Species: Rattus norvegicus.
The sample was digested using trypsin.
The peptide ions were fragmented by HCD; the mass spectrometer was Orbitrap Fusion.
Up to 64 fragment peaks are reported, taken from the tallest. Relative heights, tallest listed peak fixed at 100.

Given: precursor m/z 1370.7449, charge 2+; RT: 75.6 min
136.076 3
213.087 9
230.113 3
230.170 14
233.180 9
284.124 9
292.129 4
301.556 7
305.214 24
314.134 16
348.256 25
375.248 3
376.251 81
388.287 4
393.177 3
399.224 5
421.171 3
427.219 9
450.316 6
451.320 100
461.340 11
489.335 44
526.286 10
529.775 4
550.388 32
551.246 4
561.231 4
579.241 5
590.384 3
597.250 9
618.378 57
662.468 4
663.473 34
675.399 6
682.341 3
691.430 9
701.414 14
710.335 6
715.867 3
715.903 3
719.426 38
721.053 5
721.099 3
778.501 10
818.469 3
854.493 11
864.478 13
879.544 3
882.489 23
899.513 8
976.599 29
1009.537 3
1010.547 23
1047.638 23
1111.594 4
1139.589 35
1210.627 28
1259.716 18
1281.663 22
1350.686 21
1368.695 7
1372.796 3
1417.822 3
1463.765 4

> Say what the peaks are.
451.320 = y1 +K[+304.2071], 550.388 = y2 +V, 663.473 = y3 +L, 778.501 = y4 +D, 879.544 = y5 +T, 976.599 = y6 +P, 1047.638 = y7 +A, 1259.716 = y9 +PD, 1372.796 = y10 +L, 376.251 = b1 +[+304.2071]-A, 489.335 = b2 +I, 618.378 = b3 +E, 719.426 = b4 +T, 882.489 = b5 +Y, 1010.547 = b6 +Q, 1139.589 = b7 +E, 1210.627 = b8 +A, 1281.663 = b9 +A, 1368.695 = b10 +S, 701.414 = b4-H2O, 864.478 = b5-H2O, 1350.686 = b10-H2O, 1463.765 = b11-H2O, 348.256 = a1, 461.340 = a2, 590.384 = a3, 691.430 = a4, 854.493 = a5, 1111.594 = a7, 213.087 = int(PD), 230.113 = int(AAS), 284.124 = int(PDA), 292.129 = int(YQ), 314.134 = int(PTD), 393.177 = int(TYQ), 421.171 = int(YQE), 427.219 = int(PTDL), 526.286 = int(PTDLV), 597.250 = int(PDAPTD), 136.076 = immonium Y, 305.214 = tag ion

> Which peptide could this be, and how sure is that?
[+304.2071]-AIETYQEAASLPDAPTDLVK[+304.2071] (99%)